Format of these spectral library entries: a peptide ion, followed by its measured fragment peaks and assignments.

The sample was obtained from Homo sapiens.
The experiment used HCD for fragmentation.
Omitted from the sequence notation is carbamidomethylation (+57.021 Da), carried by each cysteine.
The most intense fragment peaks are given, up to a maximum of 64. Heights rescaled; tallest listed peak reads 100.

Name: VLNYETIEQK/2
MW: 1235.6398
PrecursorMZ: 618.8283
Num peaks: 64
110.072 1
129.066 2
129.103 12 y1-H2O
130.087 6 y1-NH3
136.076 21 imm(Y)
146.060 4
147.113 10 y1
175.120 5
183.113 2
185.165 100 a2
187.072 2
187.145 2 int(TI-CO)
211.108 2
213.160 33 b2
215.139 4 int(TI)
216.066 2
223.109 2
228.135 12 int(LN)
233.092 5
239.151 6
240.098 6
240.134 6
243.135 2 int(IE)
244.165 2
249.161 2
250.119 19 int(NY-CO)
257.160 8 y2-H2O
258.104 2
258.145 16 y2-NH3
261.087 5
275.126 5
275.172 13 y2
276.128 6
278.115 8 int(NY)
293.114 4 int(YE)
326.174 2
327.204 12 b3
343.210 5
346.175 2
369.175 7
376.150 2 int(YET-H2O)
386.203 26 y3-H2O
394.160 2 int(YET)
404.214 8 y3
407.156 7 int(NYE)
473.166 2
473.228 2 int(ETIE)
475.219 2
490.195 6
491.189 4
508.207 2 int(NYET)
517.301 10 y4
586.253 2
603.279 2
636.346 4
729.381 7 y6-H2O
747.389 18 y6
751.371 2
892.436 2 y7-H2O
893.452 1
910.449 8 y7
1007.475 7 y8-NH3
1024.497 13 y8
1137.581 2 y9
Confidence: confident

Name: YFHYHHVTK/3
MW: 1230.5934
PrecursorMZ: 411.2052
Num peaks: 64
110.072 54 imm(H)
119.049 11
120.081 24 imm(F)
129.103 24 y1-H2O
130.087 14 y1-NH3
136.076 100 imm(Y)
147.113 13 y1
166.061 5
201.124 2 int(VT)
209.140 13 int(HV-CO)
212.118 5
212.139 3
228.113 8
230.150 9 y2-H2O
237.135 22 int(HV)
238.123 3
242.648 8 y4++
247.130 4 int(HH-CO)
248.161 22 y2
257.140 6 int(FH-CO)
258.099 4
268.108 9
273.135 13 int(HY-CO)
274.134 3
275.125 12 int(HH)
276.148 5
283.144 32 a2
284.103 2
285.135 21 int(FH)
288.127 6
301.130 23 int(HY)
302.162 5
320.172 2
323.664 4
337.662 3
338.187 3
347.229 8 y3
356.184 11
374.193 4 int(HHV)
379.180 3
382.169 6
402.190 5
403.188 3
420.178 24
429.196 3
430.188 6 b3-H2O
438.189 12 int(HYH)
448.200 11 b3
457.231 2
461.239 5 y7++
466.185 5
466.279 2 y4-H2O
484.288 9 y4
537.258 4 int(YHHV)
547.252 3
565.252 2
566.245 2
575.248 6 int(HYHH)
585.256 3 int(FHYH)
621.351 6 y5
646.324 2
674.317 3
722.317 3
784.411 6 y6
Confidence: confident

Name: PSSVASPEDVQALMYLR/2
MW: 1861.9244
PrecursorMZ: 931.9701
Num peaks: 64
115.087 3
136.076 2 imm(Y)
157.097 8 a2
159.113 3 int(SV-CO)
167.081 11 b2-H2O
169.098 2 int(SV-H2O)
175.119 16 y1
185.093 20 b2
187.107 4 int(SV)
236.102 10
238.119 3 int(ASP-H2O)
240.135 6
254.114 34 b3-H2O
256.130 3 int(ASP)
272.123 17 b3
288.203 10 y2
325.153 4
325.187 13
327.167 9
335.171 3
342.133 2
343.161 5 int(DVQ)
343.199 18 a4
345.177 3 int(SSVA)
353.182 28 b4-H2O
371.192 17 b4
394.174 3
396.226 6
405.178 6
406.212 12
412.183 3
414.234 10 a5
423.191 2
424.222 18 b5-H2O
430.191 3
440.212 2
442.231 24 b5
451.266 23 y3
466.232 3
483.258 2
493.241 20
494.238 3
501.267 3 a6
511.252 46 b6-H2O
529.263 35 b6
582.309 24 y4
658.367 6
695.393 12 y5
759.418 4
766.430 13 y6
870.382 7 b9
894.490 21 y7
895.479 7
951.438 2 b10-H2O
959.535 3
969.456 3 b10
993.552 16 y8
1097.507 3 b11
1108.580 8 y9
1237.621 5 y10
1334.677 100 y11
1337.664 3
1421.712 45 y12
1492.745 30 y13
Confidence: confident

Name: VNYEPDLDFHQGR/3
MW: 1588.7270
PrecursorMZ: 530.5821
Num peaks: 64
136.076 22 imm(Y)
169.097 23
175.119 5 y1
185.091 7 int(PD-CO)
186.123 7 a2
197.092 31 b2-NH3
202.086 5
210.639 8
213.087 29 int(PD)
214.118 74 b2
218.655 16
227.102 6 int(EP)
232.140 18 y2
232.652 15
250.118 13 int(NY-CO)
254.161 13
261.087 8
265.118 32 int(YE-CO)
267.181 60
273.162 8
278.113 18 int(NY)
281.179 23
293.113 26 int(YE)
322.666 9 y5++
326.172 9 int(PDL)
329.705 12
332.160 26
347.228 9
351.214 5
360.155 5 b3-NH3
360.198 32 y3
367.244 9
377.182 14 b3
407.155 15 int(NYE)
409.206 7
420.270 10
427.218 5
436.722 19 y7++
441.197 23 int(PDLD)
442.753 7
461.202 23
464.297 26
477.240 7
489.196 8 b4-NH3
497.258 33 y4
533.755 5 y9-H2O++
542.762 100 y9++
573.324 55
598.278 20 y10-H2O++
644.326 40 y5
688.815 10 y11++
689.307 10
704.363 25
725.322 6 int(PDLDFH)
738.393 9
759.352 29 y6
771.420 5
815.392 5
833.407 14
872.434 19 y7
884.497 18
930.459 54
987.463 10 y8
1084.515 34 y9
Confidence: confident

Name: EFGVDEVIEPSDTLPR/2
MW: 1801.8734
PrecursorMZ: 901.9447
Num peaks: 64
101.071 9
102.056 7 a1
110.071 9
115.087 8
120.081 45 imm(F)
123.081 7
129.102 45
130.086 6
133.043 6
136.076 18
143.117 6
147.113 9
169.133 6
173.129 7
175.119 35 y1
183.149 18 int(LP-CO)
197.129 7 int(TL-H2O)
201.124 8 int(EV-CO)
211.144 10 int(LP)
213.160 7 int(VI)
215.139 6 int(TL)
217.082 6 int(DT)
229.118 8 int(EV)
243.134 9 int(IE)
245.075 28 int(DE)
246.156 8
249.122 9 a2
259.109 16 b2-H2O
272.172 18 y2
277.118 10 b2
288.134 8
303.178 6
312.155 6
331.168 8
334.139 23 b3
344.145 7 int(VDE)
387.200 29
405.215 6
415.197 26 b4-H2O
444.279 28
486.302 33 y4
530.220 23 b5-H2O
602.291 15
659.268 6 b6-H2O
662.865 6
663.369 16
751.343 24
758.339 8 b7-H2O
770.344 6
776.345 6 b7
785.415 100 y7
786.553 7
802.346 6
828.342 8
842.459 6
878.414 6
896.437 8
914.458 62 y8
956.468 21
1027.544 77 y9
1126.614 29 y10
1255.650 8 y11
1370.690 28 y12
1371.660 19
Confidence: confident